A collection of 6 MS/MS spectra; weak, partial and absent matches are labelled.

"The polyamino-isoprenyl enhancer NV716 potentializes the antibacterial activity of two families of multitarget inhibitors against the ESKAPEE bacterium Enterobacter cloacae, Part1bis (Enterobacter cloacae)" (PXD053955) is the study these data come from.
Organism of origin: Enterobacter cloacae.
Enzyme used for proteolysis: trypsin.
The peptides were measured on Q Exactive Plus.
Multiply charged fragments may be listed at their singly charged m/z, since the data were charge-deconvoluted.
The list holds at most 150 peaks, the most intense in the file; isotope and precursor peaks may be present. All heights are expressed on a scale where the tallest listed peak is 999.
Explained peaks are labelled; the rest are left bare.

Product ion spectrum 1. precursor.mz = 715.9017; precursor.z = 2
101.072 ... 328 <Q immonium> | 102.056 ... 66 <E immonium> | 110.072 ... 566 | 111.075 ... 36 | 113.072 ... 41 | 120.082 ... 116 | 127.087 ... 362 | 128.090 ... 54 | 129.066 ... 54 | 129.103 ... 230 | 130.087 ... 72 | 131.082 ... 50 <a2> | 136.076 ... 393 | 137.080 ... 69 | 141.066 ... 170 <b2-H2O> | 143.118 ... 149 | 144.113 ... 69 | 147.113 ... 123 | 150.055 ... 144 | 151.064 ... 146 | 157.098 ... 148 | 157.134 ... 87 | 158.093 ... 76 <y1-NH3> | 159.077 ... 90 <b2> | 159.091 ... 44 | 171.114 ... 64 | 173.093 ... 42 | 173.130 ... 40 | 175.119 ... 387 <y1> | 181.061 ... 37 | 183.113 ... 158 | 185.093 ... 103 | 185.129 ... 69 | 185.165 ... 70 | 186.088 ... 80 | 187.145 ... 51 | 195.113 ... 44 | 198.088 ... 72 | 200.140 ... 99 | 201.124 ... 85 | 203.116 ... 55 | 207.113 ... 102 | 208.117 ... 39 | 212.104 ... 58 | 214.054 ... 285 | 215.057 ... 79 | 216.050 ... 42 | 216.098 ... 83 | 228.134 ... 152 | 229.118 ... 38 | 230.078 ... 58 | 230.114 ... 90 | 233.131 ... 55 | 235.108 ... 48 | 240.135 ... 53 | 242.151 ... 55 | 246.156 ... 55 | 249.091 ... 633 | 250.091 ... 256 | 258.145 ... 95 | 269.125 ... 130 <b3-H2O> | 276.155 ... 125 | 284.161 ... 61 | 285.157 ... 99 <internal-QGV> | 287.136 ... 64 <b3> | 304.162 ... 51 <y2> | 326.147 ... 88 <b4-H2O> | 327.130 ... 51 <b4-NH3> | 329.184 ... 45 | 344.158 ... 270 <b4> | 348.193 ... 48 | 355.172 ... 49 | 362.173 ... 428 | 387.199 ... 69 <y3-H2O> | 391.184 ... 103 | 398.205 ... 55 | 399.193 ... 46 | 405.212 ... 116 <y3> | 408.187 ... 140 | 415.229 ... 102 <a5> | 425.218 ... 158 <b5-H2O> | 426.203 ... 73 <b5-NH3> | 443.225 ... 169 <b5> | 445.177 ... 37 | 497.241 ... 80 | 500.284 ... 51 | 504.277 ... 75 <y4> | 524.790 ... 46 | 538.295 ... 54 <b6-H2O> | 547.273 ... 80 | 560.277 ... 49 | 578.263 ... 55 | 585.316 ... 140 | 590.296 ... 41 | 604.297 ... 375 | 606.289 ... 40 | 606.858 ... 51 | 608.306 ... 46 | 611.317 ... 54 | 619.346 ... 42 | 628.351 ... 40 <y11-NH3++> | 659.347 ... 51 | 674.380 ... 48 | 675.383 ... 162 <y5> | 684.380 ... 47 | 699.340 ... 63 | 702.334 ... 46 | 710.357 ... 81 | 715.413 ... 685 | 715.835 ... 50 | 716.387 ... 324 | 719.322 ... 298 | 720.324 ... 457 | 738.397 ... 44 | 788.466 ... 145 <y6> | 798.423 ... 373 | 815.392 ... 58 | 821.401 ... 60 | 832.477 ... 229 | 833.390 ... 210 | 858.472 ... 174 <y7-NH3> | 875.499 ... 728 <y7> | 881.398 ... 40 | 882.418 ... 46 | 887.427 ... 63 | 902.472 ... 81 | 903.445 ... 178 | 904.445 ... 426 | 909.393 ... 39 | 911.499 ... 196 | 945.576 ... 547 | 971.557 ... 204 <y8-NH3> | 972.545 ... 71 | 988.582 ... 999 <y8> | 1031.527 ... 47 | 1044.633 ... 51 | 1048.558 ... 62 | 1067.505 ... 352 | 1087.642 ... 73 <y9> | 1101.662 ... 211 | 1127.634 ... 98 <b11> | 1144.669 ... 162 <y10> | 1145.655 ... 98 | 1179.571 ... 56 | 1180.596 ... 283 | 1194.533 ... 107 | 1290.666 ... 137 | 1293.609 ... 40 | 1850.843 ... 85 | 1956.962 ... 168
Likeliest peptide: GTQGVISIK[Carbamyl]VTER
Estimated probability: 90%
Other candidates: none found
Precursor neutral mass: 1429.789 Da

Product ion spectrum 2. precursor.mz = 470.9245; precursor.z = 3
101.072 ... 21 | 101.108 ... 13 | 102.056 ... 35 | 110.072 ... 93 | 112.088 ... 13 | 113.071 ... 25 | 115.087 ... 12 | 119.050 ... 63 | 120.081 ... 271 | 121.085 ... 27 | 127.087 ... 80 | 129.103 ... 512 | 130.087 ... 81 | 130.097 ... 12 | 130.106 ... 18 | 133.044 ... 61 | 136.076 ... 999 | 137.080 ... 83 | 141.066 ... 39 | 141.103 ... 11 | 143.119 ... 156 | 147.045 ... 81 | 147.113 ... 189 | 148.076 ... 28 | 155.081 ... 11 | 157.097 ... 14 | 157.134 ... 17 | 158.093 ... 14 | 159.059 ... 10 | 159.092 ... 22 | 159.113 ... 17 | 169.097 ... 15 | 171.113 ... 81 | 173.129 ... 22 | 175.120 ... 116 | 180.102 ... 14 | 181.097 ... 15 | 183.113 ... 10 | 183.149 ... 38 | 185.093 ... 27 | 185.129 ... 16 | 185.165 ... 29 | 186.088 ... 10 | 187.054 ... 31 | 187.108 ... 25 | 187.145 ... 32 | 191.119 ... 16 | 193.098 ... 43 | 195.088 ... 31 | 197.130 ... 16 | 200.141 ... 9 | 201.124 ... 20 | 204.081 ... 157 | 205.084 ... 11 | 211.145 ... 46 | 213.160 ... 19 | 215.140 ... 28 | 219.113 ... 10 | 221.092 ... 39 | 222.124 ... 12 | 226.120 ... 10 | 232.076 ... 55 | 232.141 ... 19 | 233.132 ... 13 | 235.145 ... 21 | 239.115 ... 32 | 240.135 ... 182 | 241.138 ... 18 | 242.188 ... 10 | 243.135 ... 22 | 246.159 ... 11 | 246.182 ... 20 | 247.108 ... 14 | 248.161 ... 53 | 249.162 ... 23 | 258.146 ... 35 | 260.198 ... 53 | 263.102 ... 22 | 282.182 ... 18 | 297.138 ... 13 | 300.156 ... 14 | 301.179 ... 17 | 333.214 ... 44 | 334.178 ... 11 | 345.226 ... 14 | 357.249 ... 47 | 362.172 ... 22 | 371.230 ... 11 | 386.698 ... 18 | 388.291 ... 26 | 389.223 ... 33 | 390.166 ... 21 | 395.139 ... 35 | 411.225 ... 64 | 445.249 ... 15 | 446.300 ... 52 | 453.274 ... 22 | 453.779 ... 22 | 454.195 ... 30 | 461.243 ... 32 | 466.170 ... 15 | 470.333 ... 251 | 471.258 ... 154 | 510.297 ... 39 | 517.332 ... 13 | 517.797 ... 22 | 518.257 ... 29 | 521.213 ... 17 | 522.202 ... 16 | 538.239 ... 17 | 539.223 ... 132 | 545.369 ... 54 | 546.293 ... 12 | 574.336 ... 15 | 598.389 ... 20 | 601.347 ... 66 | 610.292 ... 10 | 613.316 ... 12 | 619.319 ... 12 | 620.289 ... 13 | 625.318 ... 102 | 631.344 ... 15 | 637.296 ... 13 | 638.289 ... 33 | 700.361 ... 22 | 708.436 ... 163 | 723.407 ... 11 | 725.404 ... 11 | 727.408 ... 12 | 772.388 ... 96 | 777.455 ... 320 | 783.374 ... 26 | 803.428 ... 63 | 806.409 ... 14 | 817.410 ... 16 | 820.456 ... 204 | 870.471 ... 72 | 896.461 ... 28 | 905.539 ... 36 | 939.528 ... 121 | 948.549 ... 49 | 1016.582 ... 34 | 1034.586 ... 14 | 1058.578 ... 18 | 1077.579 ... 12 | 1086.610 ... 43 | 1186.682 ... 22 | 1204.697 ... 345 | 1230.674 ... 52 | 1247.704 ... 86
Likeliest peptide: no peptide assigned
Precursor neutral mass: 1409.752 Da

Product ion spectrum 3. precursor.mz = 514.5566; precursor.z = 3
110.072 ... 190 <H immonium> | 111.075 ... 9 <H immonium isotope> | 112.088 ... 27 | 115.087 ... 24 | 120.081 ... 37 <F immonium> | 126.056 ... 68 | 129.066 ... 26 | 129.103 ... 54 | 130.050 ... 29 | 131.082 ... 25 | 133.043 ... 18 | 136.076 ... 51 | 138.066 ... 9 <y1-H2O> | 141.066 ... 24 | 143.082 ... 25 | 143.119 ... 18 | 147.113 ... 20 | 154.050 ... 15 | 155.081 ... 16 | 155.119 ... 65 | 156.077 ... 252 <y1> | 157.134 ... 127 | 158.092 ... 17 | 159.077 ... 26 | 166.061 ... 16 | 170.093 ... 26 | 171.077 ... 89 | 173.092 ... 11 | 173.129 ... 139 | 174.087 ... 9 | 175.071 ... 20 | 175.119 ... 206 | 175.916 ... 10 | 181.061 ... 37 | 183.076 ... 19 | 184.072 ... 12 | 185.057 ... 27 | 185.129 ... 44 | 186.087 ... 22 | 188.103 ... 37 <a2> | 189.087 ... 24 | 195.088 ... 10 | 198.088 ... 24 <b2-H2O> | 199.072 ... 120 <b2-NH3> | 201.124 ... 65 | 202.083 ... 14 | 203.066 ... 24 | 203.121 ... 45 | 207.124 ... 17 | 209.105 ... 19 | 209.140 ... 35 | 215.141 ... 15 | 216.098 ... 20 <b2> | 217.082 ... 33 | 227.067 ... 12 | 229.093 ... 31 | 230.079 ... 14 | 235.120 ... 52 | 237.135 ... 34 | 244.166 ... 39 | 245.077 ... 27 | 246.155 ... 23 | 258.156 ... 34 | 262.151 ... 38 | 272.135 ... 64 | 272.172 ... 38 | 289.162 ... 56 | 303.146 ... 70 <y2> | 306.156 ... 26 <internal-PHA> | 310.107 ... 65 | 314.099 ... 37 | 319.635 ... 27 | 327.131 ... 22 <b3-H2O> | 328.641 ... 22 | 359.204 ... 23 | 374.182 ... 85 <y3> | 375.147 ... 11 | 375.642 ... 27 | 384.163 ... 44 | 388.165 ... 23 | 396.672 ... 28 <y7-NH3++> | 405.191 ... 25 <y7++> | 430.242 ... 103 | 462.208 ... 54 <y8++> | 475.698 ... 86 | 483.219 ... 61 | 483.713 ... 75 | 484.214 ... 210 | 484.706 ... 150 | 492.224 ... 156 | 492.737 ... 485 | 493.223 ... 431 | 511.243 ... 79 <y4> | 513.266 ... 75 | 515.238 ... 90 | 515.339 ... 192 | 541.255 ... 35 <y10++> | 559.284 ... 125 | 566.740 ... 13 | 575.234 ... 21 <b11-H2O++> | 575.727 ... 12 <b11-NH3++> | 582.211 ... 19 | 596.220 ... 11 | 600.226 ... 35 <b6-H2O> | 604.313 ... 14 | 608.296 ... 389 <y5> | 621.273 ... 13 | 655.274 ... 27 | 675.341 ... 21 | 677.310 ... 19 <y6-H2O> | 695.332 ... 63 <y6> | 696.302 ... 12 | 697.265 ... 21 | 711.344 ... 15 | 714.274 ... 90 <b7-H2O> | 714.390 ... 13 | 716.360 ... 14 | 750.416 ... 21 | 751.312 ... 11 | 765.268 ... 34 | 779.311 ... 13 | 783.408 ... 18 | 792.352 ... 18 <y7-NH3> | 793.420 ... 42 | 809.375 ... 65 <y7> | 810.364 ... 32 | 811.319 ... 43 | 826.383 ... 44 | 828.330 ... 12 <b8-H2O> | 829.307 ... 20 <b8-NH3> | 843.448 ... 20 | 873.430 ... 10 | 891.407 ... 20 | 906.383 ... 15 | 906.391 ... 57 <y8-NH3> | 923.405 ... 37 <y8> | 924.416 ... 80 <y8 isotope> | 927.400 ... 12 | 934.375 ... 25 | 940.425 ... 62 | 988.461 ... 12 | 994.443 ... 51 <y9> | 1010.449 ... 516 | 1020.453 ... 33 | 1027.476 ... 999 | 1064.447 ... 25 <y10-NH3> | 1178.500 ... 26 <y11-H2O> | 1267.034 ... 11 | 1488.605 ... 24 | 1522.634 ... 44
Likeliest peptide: QSEDSANNSPHAFH at M+1
Estimated probability: 90%
Other candidates: none found
Precursor neutral mass: 1540.648 Da (M+1 peak)

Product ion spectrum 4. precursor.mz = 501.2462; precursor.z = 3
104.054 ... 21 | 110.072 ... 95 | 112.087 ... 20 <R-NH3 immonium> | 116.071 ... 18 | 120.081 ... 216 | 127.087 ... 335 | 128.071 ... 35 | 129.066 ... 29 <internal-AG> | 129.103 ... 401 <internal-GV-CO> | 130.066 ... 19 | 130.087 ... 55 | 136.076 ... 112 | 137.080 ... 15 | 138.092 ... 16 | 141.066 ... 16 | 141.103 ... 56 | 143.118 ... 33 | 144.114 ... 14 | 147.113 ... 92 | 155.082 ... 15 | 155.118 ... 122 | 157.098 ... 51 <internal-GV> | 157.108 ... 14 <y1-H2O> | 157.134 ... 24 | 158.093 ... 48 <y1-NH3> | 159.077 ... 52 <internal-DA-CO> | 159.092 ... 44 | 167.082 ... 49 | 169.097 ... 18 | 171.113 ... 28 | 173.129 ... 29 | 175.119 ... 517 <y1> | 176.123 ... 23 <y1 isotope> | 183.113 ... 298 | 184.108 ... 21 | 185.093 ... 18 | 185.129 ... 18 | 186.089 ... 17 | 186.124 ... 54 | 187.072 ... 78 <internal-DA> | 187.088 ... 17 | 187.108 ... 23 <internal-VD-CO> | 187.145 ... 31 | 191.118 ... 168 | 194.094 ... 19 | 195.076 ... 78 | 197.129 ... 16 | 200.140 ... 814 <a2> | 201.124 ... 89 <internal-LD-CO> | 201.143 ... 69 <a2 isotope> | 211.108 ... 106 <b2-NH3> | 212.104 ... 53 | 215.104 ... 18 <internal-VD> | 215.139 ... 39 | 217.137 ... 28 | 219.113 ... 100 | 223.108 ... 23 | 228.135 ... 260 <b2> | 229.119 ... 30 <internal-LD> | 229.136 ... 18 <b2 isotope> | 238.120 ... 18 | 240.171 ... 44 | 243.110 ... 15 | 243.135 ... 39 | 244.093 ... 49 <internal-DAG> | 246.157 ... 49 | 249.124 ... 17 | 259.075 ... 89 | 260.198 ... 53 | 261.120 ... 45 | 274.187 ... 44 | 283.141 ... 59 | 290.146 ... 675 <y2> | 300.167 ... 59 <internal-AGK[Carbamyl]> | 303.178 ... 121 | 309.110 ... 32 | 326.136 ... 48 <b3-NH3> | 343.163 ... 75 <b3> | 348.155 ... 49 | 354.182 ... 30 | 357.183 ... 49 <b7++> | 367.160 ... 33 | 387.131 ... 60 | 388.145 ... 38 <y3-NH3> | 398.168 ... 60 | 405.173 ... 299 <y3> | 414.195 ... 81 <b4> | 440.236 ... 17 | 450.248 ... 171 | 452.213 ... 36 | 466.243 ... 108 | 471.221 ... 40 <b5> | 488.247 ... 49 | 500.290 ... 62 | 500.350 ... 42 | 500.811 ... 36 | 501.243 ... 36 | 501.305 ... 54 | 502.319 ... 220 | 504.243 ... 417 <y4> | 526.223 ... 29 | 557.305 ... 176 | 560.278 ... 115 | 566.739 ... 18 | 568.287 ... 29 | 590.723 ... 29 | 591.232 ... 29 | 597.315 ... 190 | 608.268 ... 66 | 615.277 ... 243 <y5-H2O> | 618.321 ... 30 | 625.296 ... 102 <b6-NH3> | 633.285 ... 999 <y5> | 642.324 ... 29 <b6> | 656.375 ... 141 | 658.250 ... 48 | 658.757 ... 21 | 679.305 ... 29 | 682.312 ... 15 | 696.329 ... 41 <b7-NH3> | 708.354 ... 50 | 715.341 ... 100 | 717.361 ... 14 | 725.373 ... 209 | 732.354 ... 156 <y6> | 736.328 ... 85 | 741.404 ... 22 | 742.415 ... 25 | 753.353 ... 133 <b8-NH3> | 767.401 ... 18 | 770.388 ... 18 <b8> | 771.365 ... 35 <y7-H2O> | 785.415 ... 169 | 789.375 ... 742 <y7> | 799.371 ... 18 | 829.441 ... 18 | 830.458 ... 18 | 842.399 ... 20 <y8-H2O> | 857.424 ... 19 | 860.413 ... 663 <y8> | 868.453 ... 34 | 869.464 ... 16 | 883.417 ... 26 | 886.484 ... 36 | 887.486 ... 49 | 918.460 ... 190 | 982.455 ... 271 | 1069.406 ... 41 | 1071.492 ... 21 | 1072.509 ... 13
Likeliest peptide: NLDAGK[Carbamyl]AGVEVDDR
Estimated probability: 90%
Other candidates: none found
Precursor neutral mass: 1500.717 Da

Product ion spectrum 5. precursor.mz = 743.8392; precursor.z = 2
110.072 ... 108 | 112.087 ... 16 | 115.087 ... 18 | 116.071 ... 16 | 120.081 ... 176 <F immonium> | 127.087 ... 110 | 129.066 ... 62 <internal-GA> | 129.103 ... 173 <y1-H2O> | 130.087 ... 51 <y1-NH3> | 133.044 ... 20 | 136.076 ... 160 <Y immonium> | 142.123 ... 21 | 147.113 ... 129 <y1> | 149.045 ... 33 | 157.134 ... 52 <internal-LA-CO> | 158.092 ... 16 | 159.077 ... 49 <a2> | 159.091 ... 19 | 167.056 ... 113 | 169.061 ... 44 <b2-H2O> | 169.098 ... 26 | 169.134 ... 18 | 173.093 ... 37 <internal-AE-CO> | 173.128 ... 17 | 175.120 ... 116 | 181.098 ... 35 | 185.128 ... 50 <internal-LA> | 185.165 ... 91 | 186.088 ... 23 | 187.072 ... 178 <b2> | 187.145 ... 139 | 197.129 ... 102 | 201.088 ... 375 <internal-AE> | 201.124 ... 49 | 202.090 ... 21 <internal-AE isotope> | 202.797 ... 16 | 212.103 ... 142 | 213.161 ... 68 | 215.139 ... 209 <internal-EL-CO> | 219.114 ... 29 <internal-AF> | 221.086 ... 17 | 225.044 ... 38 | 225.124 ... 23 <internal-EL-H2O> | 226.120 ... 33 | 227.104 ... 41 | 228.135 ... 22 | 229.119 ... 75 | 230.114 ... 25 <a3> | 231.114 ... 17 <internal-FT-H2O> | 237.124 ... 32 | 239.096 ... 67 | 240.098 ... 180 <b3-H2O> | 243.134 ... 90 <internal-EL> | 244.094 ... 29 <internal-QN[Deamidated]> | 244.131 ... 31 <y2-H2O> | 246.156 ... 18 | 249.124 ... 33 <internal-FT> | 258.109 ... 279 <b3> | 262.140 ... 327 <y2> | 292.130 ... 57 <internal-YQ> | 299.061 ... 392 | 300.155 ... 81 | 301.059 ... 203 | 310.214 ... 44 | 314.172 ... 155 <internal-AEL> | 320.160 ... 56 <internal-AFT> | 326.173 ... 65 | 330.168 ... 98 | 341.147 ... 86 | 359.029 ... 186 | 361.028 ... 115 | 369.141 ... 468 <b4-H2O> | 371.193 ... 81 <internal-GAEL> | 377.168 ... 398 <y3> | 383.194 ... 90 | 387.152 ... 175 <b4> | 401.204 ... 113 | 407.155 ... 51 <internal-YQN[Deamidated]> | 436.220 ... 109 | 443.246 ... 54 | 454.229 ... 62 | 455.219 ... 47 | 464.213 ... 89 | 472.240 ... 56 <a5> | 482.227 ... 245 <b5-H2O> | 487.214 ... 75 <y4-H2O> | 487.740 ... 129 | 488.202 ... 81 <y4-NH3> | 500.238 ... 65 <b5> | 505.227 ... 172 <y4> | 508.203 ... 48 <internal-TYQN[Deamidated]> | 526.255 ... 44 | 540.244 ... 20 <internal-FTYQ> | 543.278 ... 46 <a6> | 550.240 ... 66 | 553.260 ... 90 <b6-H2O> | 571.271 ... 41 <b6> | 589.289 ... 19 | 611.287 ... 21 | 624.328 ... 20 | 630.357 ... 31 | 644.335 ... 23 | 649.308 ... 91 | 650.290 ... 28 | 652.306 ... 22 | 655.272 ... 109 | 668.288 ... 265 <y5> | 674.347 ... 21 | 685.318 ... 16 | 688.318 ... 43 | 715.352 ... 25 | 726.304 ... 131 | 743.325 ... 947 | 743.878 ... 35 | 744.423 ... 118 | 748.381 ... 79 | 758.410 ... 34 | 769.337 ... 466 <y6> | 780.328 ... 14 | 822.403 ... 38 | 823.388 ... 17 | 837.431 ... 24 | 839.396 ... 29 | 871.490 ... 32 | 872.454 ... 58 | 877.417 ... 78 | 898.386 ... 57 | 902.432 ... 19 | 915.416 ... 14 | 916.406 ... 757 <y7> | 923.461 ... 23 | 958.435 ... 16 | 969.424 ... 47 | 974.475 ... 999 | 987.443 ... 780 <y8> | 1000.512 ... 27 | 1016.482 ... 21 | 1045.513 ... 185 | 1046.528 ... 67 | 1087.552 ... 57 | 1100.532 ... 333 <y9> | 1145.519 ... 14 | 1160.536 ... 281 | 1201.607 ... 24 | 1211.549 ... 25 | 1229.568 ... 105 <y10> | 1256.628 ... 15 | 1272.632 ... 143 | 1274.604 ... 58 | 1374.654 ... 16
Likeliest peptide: EGAELAFTYQN[Deamidated]DK
Estimated probability: 99%
Other candidates: none found
Precursor neutral mass: 1485.664 Da

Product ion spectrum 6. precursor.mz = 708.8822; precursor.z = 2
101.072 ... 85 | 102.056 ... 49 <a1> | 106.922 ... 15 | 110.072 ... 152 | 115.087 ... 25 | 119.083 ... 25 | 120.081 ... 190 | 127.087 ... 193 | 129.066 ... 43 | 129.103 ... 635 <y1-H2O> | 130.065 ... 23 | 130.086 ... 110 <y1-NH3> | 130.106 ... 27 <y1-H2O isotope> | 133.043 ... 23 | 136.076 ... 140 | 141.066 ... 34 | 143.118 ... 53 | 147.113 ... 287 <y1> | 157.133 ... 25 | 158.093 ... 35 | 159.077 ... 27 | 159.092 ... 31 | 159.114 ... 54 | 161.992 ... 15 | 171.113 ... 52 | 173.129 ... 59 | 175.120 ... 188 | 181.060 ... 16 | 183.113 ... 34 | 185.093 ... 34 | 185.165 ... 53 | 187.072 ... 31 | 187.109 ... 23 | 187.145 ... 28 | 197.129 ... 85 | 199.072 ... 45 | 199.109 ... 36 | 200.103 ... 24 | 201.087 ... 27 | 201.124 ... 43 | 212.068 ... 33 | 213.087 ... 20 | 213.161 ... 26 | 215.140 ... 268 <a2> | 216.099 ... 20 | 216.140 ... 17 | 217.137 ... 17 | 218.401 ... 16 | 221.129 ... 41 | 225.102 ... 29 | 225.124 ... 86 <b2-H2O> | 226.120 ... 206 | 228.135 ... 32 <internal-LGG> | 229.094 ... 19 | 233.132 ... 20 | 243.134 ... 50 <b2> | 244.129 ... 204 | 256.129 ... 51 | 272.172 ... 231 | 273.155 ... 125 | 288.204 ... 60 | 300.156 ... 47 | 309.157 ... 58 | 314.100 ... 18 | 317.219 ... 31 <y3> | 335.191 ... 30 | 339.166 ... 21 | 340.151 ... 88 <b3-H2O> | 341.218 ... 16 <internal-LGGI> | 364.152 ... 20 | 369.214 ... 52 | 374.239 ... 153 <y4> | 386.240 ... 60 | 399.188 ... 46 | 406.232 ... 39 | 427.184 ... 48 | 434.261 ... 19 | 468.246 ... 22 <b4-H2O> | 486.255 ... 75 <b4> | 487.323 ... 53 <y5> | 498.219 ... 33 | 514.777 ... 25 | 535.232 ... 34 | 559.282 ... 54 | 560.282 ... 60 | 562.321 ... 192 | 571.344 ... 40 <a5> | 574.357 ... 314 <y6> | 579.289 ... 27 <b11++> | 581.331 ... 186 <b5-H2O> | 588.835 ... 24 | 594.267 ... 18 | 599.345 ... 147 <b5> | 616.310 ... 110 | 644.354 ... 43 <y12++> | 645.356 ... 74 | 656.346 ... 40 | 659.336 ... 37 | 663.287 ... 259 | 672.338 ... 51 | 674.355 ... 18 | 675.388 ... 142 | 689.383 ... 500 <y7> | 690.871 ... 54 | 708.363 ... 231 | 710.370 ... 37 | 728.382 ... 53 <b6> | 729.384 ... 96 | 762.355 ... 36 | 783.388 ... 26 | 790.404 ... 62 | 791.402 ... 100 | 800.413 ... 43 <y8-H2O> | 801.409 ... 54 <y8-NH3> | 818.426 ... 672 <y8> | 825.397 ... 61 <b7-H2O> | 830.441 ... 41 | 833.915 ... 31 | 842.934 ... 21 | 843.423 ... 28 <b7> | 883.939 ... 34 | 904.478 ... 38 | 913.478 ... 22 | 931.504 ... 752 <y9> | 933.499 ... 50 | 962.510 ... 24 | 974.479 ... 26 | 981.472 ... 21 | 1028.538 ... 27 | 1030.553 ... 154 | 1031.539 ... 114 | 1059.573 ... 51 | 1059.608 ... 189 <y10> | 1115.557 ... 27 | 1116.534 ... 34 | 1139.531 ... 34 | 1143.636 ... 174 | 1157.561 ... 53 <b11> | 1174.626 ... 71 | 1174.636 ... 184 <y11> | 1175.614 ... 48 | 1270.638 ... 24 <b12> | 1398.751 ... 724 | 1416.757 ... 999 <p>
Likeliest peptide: ELDKLEN[Deamidated]SLGGIK
Estimated probability: 99%
Other candidates: none found
Precursor neutral mass: 1415.750 Da